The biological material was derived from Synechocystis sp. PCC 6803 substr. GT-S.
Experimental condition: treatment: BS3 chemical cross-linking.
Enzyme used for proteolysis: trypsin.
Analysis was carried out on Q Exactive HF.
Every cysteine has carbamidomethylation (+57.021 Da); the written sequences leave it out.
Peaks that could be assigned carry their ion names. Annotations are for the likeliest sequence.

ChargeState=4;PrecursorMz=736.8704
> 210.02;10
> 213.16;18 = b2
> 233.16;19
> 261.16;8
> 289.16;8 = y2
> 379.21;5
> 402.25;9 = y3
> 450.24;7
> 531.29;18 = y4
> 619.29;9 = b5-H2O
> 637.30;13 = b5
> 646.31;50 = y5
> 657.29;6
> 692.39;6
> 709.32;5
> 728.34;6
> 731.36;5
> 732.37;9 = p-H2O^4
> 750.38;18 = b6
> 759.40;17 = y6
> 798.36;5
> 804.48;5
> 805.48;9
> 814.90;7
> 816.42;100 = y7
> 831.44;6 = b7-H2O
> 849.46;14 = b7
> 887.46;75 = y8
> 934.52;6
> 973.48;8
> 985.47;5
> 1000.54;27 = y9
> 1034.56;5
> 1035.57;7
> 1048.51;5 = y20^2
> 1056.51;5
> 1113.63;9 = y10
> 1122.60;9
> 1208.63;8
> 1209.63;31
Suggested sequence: IVTYCLVAGGTGPLDEYLIAGIDEINR + a sodium ion in place of a proton (+21.982 Da) (site open)
Confidence: fairly confident
Competing matches: -
Taxon: Synechocystis sp.
Neutral mass: 2943.452 Da